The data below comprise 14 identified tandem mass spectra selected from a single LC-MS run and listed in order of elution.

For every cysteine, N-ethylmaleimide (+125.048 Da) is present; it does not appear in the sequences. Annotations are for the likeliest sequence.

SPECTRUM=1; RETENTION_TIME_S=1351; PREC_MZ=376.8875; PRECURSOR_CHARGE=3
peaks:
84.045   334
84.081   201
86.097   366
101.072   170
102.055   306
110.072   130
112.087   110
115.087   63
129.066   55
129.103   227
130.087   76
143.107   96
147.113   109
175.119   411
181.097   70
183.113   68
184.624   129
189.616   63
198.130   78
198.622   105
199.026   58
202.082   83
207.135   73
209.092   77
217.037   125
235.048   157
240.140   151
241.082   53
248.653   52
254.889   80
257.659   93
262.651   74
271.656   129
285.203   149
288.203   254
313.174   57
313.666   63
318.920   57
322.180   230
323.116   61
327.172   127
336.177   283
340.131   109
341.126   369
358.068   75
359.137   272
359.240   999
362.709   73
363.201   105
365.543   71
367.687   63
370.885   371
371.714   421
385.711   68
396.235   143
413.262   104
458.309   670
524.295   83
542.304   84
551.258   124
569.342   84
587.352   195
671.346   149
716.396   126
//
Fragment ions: [(175.119, "y1"), (288.203, "y2"), (359.240, "y3"), (458.309, "y4"), (587.352, "y5"), (716.396, "y6"), (285.203, "b2"), (143.107, "b2++"), (413.262, "b3"), (207.135, "b3++"), (542.304, "b4"), (271.656, "b4++"), (671.346, "b5"), (336.177, "b5++"), (385.711, "b6++"), (569.342, "y5-H2O"), (396.235, "b3-NH3"), (198.130, "b3-H2O++"), (198.622, "b3-NH3++"), (524.295, "b4-H2O"), (262.651, "b4-H2O++"), (327.172, "b5-H2O++"), (370.885, "precursor-H2O+++"), (84.045, "Imm-E-H2O"), (84.081, "Imm-K-NH3"), (86.097, "Imm-L/I"), (101.072, "Imm-Q"), (102.055, "Imm-E"), (112.087, "Imm-R-NH3")]
Hits:
1. RKQEEVALR (0.99)
Modifications: none
Mass error: -0.4 ppm
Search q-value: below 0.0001

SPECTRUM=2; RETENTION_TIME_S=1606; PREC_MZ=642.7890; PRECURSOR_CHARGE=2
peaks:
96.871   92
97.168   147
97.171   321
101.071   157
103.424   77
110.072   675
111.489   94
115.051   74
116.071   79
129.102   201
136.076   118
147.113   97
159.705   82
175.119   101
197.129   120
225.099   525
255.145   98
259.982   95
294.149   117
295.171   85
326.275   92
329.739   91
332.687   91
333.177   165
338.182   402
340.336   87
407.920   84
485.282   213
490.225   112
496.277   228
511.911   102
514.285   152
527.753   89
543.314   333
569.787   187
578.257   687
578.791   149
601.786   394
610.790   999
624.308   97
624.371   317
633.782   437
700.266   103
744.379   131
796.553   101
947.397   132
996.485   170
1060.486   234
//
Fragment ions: [(147.113, "y1"), (294.149, "y2"), (947.397, "y8"), (1060.486, "y9"), (225.099, "b2"), (338.182, "b3"), (129.102, "y1-H2O"), (996.485, "y9-CH4SO"), (610.790, "precursor-CH4SO++"), (633.782, "precursor-H2O++"), (101.071, "Imm-Q"), (110.072, "Imm-H"), (136.076, "Imm-Y")]
Hits:
1. HSIAGQM[Oxidation]SYM[Oxidation]K (0.90)
Modifications: oxidation on M7 and oxidation on M10
Mass error: -0.3 ppm
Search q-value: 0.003

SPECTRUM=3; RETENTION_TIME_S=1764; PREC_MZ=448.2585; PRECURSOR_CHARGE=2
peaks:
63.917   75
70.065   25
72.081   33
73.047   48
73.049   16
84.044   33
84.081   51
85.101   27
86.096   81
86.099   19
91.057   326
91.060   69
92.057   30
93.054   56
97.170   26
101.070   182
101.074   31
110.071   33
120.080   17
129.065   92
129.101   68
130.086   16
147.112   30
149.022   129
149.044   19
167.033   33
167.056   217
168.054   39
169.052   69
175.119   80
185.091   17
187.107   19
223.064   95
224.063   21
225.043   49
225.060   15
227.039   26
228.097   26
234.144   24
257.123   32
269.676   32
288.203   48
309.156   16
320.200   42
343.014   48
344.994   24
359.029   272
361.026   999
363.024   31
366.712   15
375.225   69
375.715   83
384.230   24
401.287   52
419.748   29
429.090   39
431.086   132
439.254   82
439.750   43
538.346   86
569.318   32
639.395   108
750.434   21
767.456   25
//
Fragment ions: [(175.119, "y1"), (288.203, "y2"), (401.287, "y3"), (538.346, "y4"), (269.676, "y4++"), (639.395, "y5"), (320.200, "y5++"), (767.456, "y6"), (384.230, "y6++"), (419.748, "y7++"), (129.065, "b2"), (257.123, "b3"), (375.225, "y6-H2O++"), (375.715, "y6-NH3++"), (101.070, "a2"), (439.254, "precursor-H2O++"), (439.750, "precursor-NH3++"), (84.044, "Imm-Q-NH3"), (86.096, "Imm-L/I"), (110.071, "Imm-H")]
Hits:
1. GAQTHILR (0.99)
Modifications: none
Mass error: -1.2 ppm
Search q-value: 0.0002

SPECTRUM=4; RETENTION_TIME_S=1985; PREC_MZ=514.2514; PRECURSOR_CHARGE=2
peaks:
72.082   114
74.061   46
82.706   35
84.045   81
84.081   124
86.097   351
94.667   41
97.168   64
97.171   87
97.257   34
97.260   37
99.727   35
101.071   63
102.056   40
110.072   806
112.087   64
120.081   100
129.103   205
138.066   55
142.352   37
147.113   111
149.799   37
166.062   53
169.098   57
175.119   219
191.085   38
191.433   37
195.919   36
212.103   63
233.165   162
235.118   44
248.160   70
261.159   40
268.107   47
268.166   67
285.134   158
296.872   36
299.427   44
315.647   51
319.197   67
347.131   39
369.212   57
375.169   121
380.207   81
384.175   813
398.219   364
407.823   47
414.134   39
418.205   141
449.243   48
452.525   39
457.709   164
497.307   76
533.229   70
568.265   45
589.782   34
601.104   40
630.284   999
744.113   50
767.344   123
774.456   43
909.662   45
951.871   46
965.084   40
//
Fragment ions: [(175.119, "y1"), (418.205, "y3"), (533.229, "y4"), (630.284, "y5"), (315.647, "y5++"), (767.344, "y6"), (384.175, "y6++"), (457.709, "y7++"), (261.159, "b2"), (398.219, "b3"), (375.169, "y6-H2O++"), (380.207, "b3-H2O"), (233.165, "a2"), (235.118, "HP internal"), (285.134, "FH internal"), (84.045, "Imm-E-H2O"), (86.097, "Imm-L/I"), (102.056, "Imm-E"), (110.072, "Imm-H"), (112.087, "Imm-R-NH3"), (120.081, "Imm-F")]
Hits:
1. IFHPDNER (0.99)
Modifications: none
Mass error: -0.0 ppm
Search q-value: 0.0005

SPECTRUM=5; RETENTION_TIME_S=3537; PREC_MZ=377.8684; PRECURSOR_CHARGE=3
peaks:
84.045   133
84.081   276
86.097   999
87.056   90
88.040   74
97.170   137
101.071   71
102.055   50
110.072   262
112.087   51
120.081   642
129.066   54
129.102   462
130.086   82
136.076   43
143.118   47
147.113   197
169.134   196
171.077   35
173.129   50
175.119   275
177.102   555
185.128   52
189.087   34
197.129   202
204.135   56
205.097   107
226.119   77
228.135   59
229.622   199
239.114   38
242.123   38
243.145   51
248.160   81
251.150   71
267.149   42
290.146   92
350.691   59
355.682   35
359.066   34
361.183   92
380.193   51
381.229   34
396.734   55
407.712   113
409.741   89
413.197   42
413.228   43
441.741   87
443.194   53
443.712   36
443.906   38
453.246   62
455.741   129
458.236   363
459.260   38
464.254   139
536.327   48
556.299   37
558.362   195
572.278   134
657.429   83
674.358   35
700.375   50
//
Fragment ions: [(175.119, "y1"), (290.146, "y2"), (361.183, "y3"), (458.236, "y4"), (229.622, "y4++"), (572.278, "y5"), (700.375, "y6"), (350.691, "y6++"), (407.712, "y7++"), (464.254, "y8++"), (205.097, "b2"), (674.358, "b6"), (455.741, "y8-NH3++"), (177.102, "a2"), (228.135, "LN internal"), (243.145, "NK internal"), (84.081, "Imm-K-NH3"), (86.097, "Imm-L/I"), (87.056, "Imm-N"), (88.040, "Imm-D"), (112.087, "Imm-R-NH3"), (120.081, "Imm-F")]
Hits:
1. GFLNKNPADR (0.99)
Modifications: none
Mass error: +0.1 ppm
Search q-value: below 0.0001

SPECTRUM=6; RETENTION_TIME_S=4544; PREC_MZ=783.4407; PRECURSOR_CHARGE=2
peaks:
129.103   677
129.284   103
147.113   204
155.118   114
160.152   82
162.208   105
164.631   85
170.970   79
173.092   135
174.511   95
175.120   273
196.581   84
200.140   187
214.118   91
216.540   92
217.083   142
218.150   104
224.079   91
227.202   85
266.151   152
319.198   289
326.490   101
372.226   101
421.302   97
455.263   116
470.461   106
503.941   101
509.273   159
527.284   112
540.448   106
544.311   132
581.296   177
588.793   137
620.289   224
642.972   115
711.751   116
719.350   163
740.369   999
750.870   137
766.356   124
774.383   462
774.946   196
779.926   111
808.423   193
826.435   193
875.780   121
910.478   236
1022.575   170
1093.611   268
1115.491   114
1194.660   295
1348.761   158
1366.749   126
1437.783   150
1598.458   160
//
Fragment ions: [(147.113, "y1"), (218.150, "y2"), (319.198, "y3"), (1022.575, "y10"), (1093.611, "y11"), (1194.660, "y12"), (1366.749, "y14"), (1437.783, "y15"), (200.140, "b2"), (372.226, "b4"), (544.311, "b6"), (129.103, "y1-H2O"), (455.263, "b5-H2O"), (527.284, "b6-NH3")]
Hits:
1. KATATASTLSTTITAK (0.99)
Modifications: none
Mass error: -0.2 ppm
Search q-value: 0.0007

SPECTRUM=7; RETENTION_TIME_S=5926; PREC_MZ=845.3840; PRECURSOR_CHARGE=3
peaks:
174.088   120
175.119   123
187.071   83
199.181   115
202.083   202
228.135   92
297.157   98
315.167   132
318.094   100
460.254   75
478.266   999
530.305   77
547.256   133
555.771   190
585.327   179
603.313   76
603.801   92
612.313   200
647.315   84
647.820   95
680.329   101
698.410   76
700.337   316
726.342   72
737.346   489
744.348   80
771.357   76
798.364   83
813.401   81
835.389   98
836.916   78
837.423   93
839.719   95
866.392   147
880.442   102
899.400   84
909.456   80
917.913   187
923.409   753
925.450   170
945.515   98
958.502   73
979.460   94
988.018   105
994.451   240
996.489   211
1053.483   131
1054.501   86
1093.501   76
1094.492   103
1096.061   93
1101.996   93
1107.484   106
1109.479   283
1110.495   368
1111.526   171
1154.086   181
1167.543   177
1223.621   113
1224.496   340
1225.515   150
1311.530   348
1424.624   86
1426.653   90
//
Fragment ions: [(478.266, "y4"), (680.329, "y6"), (737.346, "y7"), (866.392, "y8"), (923.409, "y9"), (994.451, "y10"), (1109.479, "y11"), (1224.496, "y12"), (1311.530, "y13"), (1424.624, "y14"), (917.913, "y19++"), (1110.495, "y22++"), (202.083, "b2"), (315.167, "b3"), (700.337, "b6"), (925.450, "b9"), (996.489, "b10"), (555.771, "b11++"), (1223.621, "b12"), (612.313, "b12++"), (899.400, "b18++"), (460.254, "y4-H2O"), (1101.996, "y22-NH3++"), (297.157, "b3-H2O"), (979.460, "b10-NH3"), (1093.501, "b11-NH3"), (547.256, "b11-NH3++"), (603.313, "b12-H2O++"), (603.801, "b12-NH3++"), (647.315, "b13-NH3++"), (174.088, "a2"), (839.719, "precursor-NH3+++"), (187.071, "DA internal"), (228.135, "NL internal"), (318.094, "SDD internal"), (647.820, "b13-NH3++ isotope")]
Hits:
1. NSLDNRPGAANLSDDAGEGSDPSFK (0.99)
Modifications: none
Mass error: -0.6 ppm
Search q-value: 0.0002

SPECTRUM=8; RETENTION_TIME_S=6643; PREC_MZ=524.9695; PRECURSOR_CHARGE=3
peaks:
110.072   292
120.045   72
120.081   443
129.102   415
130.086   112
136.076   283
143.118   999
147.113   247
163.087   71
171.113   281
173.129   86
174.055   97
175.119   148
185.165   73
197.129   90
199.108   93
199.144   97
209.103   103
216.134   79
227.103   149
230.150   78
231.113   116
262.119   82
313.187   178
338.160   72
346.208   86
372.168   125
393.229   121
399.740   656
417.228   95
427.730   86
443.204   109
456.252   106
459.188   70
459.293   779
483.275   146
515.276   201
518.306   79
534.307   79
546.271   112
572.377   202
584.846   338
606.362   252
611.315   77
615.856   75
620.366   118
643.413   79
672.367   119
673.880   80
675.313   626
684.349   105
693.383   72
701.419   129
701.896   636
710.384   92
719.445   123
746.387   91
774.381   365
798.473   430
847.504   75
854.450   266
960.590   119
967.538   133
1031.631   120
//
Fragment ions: [(147.113, "y1"), (459.293, "y4"), (230.150, "y4++"), (606.362, "y5"), (719.445, "y6"), (847.504, "y7"), (960.590, "y8"), (1031.631, "y9"), (584.846, "y10++"), (620.366, "y11++"), (701.896, "y12++"), (171.113, "b2"), (854.450, "b8"), (427.730, "b8++"), (967.538, "b9"), (129.102, "y1-H2O"), (130.086, "y1-NH3"), (693.383, "y12-NH3++"), (143.118, "a2"), (209.103, "AH internal"), (216.134, "SK internal"), (313.187, "ALQ internal"), (372.168, "YAH internal"), (443.204, "YAHA internal"), (110.072, "Imm-H"), (120.081, "Imm-F"), (136.076, "Imm-Y")]
Hits:
1. AVYAHALQIFPSKK (0.99)
Modifications: none
Mass error: +2.7 ppm
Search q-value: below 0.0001

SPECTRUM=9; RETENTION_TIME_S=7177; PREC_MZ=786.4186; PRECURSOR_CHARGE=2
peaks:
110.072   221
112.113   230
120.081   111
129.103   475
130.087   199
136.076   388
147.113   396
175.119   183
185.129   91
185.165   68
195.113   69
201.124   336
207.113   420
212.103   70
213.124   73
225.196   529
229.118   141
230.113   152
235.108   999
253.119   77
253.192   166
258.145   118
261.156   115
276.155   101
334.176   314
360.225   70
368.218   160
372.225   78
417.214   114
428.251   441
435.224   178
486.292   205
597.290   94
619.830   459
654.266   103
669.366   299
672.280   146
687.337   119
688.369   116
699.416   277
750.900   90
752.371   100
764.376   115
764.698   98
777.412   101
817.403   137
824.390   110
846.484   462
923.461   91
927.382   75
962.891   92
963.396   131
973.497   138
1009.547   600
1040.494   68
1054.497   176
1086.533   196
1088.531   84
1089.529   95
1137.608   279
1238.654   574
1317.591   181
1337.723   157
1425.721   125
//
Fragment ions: [(147.113, "y1"), (276.155, "y2"), (486.292, "y4"), (699.416, "y6"), (846.484, "y7"), (1009.547, "y8"), (1137.608, "y9"), (1238.654, "y10"), (619.830, "y10++"), (1337.723, "y11"), (669.366, "y11++"), (750.900, "y12++"), (235.108, "b2"), (334.176, "b3"), (435.224, "b4"), (1086.533, "b9"), (1425.721, "b12"), (129.103, "y1-H2O"), (130.087, "y1-NH3"), (258.145, "y2-H2O"), (417.214, "b4-H2O"), (207.113, "a2"), (777.412, "precursor-H2O++"), (201.124, "VT internal"), (212.103, "TQ-H2O internal"), (230.113, "TQ internal"), (120.081, "Imm-F"), (136.076, "Imm-Y")]
Hits:
1. AYVTQYFGRPLEK (0.90)
Modifications: none
Mass error: +5.3 ppm
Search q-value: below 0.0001

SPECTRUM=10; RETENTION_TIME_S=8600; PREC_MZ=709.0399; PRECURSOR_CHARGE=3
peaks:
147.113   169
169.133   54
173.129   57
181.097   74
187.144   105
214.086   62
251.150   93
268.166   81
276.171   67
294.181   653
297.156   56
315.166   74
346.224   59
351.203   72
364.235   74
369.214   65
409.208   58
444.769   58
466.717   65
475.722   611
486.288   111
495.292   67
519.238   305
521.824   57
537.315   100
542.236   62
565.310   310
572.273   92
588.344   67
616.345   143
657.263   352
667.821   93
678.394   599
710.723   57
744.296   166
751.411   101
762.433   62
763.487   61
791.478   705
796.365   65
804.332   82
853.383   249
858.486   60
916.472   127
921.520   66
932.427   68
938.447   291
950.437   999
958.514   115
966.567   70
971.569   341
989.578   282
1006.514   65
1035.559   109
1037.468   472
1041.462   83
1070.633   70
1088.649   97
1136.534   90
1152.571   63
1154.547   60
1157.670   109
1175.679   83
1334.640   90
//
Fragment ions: [(147.113, "y1"), (294.181, "y2"), (409.208, "y3"), (572.273, "y4"), (796.365, "y6"), (853.383, "y7"), (950.437, "y8"), (475.722, "y8++"), (1037.468, "y9"), (519.238, "y9++"), (1136.534, "y10"), (1334.640, "y12"), (667.821, "y12++"), (1006.514, "y18++"), (315.166, "b3"), (565.310, "b5"), (678.394, "b6"), (791.478, "b7"), (444.769, "b8++"), (989.578, "b9"), (495.292, "b9++"), (1088.649, "b10"), (1175.679, "b11"), (588.344, "b11++"), (916.472, "b17++"), (276.171, "y2-H2O"), (932.427, "y8-H2O"), (466.717, "y8-H2O++"), (297.156, "b3-H2O"), (971.569, "b9-H2O"), (486.288, "b9-H2O++"), (1070.633, "b10-H2O"), (1157.670, "b11-H2O"), (173.129, "a2"), (537.315, "a5"), (763.487, "a7"), (251.150, "LH internal"), (364.235, "LHI internal"), (542.236, "PGSHY internal"), (657.263, "PGSHYD internal")]
Hits:
1. ISNLHILPTVSPGSHYDFK (0.99)
Modifications: none
Mass error: -1.2 ppm
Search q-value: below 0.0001

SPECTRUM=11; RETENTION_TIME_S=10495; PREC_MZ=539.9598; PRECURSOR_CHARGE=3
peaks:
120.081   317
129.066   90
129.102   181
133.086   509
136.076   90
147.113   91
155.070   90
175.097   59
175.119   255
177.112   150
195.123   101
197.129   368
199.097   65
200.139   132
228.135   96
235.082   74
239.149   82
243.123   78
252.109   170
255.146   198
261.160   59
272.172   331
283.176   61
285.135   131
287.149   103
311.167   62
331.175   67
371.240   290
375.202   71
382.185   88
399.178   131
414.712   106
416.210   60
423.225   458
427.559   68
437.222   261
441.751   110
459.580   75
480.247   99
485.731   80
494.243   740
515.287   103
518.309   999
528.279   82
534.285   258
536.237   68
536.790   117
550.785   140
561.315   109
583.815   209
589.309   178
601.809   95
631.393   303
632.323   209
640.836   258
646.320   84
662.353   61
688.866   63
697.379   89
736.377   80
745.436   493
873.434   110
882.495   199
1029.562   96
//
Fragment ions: [(175.119, "y1"), (272.172, "y2"), (371.240, "y3"), (518.309, "y4"), (631.393, "y5"), (745.436, "y6"), (882.495, "y7"), (441.751, "y7++"), (1029.562, "y8"), (515.287, "y8++"), (583.815, "y9++"), (640.836, "y10++"), (427.559, "y10+++"), (697.379, "y11++"), (589.309, "b5"), (736.377, "b6"), (873.434, "b7"), (437.222, "b7++"), (494.243, "b8++"), (550.785, "b9++"), (255.146, "y2-NH3"), (632.323, "y10-NH3++"), (688.866, "y11-NH3++"), (485.731, "b8-NH3++"), (197.129, "a2"), (561.315, "a5"), (534.285, "precursor-NH3+++"), (200.139, "IN-CO internal"), (228.135, "IN internal"), (252.109, "NH internal"), (261.160, "LF internal"), (285.135, "HF internal"), (375.202, "NLF internal"), (399.178, "NHF internal"), (536.237, "NHFH internal"), (120.081, "Imm-F")]
Hits:
1. [Gln->pyro-Glu]-QIINHFHNLFVPR (0.99)
Modifications: cyclisation to pyroglutamate on the N-terminus
Mass error: -0.0 ppm
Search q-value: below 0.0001

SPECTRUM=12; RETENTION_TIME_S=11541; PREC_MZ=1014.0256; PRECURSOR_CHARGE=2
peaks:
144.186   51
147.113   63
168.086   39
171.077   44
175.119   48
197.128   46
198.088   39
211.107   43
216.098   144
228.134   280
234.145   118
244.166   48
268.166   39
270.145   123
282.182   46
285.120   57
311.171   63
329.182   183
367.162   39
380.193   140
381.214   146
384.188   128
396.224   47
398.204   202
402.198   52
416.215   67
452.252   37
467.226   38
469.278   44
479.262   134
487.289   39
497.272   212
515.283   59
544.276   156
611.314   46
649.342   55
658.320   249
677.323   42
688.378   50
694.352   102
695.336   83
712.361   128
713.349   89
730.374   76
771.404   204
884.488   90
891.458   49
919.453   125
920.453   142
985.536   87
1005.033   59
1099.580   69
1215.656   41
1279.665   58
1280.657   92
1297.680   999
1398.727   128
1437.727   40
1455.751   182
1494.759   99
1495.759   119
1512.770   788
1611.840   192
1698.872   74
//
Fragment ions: [(147.113, "y1"), (234.145, "y2"), (381.214, "y3"), (544.276, "y4"), (658.320, "y5"), (771.404, "y6"), (884.488, "y7"), (985.536, "y8"), (1099.580, "y9"), (1297.680, "y11"), (649.342, "y11++"), (1398.727, "y12"), (1455.751, "y13"), (1512.770, "y14"), (1611.840, "y15"), (1698.872, "y16"), (228.134, "b2"), (329.182, "b3"), (416.215, "b4"), (515.283, "b5"), (730.374, "b8"), (1279.665, "y11-H2O"), (1280.657, "y11-NH3"), (1437.727, "y13-H2O"), (1494.759, "y14-H2O"), (891.458, "y17-H2O++"), (211.107, "b2-NH3"), (311.171, "b3-H2O"), (398.204, "b4-H2O"), (497.272, "b5-H2O"), (611.314, "b7-H2O"), (712.361, "b8-H2O"), (713.349, "b8-NH3"), (487.289, "a5"), (198.088, "NT-H2O internal"), (216.098, "NT internal"), (402.198, "NTSV internal"), (1495.759, "y14-H2O isotope")]
Hits:
1. LNTSVGGTPTNTLLNYFSK (0.99)
Modifications: none
Mass error: -0.2 ppm
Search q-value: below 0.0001

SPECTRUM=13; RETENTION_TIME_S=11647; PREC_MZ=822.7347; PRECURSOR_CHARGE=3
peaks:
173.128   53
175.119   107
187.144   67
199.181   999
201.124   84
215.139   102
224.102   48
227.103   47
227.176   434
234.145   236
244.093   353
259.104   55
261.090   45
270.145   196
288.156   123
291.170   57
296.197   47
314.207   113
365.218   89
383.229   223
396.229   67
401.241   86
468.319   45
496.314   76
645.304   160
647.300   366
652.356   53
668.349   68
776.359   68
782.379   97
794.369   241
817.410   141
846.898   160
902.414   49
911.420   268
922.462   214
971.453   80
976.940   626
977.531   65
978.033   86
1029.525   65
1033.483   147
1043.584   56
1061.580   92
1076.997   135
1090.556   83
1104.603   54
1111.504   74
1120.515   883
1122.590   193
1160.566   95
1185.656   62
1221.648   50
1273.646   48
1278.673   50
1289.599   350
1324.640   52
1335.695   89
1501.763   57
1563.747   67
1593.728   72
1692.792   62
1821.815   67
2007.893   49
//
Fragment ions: [(234.145, "y2"), (647.300, "y6"), (794.369, "y7"), (922.462, "y8"), (1122.590, "y10"), (1221.648, "y11"), (1278.673, "y12"), (1335.695, "y13"), (668.349, "y13++"), (1563.747, "y14"), (782.379, "y14++"), (1692.792, "y15"), (846.898, "y15++"), (911.420, "y16++"), (976.940, "y17++"), (1033.483, "y18++"), (1076.997, "y19++"), (1120.515, "y20++"), (227.176, "b2"), (314.207, "b3"), (401.241, "b4"), (776.359, "y7-H2O"), (902.414, "y16-H2O++"), (1111.504, "y20-H2O++"), (296.197, "b3-H2O"), (383.229, "b4-H2O"), (496.314, "b5-H2O"), (199.181, "a2"), (173.128, "IS-CO internal"), (201.124, "IS internal"), (261.090, "ME internal"), (270.145, "ISS-H2O internal"), (288.156, "ISS internal")]
Hits:
1. LISSIMEECGGVSIKFPNSDSK (0.99)
Modifications: only the fixed ones
Mass error: +0.2 ppm
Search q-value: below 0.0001

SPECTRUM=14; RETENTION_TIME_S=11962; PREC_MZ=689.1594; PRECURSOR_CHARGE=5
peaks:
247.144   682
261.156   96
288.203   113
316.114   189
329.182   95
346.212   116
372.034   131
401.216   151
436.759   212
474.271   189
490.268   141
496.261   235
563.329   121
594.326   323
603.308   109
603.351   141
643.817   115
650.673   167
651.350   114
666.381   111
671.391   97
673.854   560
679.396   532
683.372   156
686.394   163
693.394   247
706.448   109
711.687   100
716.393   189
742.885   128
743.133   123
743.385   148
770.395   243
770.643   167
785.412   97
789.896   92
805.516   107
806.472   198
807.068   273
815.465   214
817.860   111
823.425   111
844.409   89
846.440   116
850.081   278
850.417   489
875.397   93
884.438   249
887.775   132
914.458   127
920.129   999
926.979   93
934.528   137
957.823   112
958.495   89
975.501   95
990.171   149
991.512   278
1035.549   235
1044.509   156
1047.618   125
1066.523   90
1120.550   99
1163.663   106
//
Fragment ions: [(401.216, "y3"), (651.350, "y5"), (991.512, "y8"), (496.261, "y8++"), (1120.550, "y9"), (1066.523, "y17++"), (807.068, "y20+++"), (850.081, "y21+++"), (887.775, "y22+++"), (920.129, "y23+++"), (957.823, "y24+++"), (990.171, "y25+++"), (247.144, "b2"), (346.212, "b3"), (474.271, "b4"), (850.417, "y21+++ isotope")]
Hits:
1. VFVQPLPIESSLNTNRLEHFEPGWHLPER (0.90)
Modifications: none
Mass error: -0.7 ppm
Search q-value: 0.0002
Probably mixed in: QSLLQLVGYINK (2+, m/z 688.40): y2 261.156, b3 329.182, y5 594.326, y6 693.394, y7 806.472, y9 1047.618

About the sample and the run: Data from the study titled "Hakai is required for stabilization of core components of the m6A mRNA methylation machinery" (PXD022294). Species: Drosophila melanogaster. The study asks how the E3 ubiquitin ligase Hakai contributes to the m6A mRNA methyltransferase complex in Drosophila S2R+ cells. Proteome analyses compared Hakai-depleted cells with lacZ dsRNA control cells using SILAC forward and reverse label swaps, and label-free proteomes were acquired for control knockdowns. Sample conditions: strain: S2R+; material: cells; genotype: control knockdown (lacZ dsRNA). The digest was prepared with trypsin. Instrument and fragmentation method: Q Exactive Plus, HCD.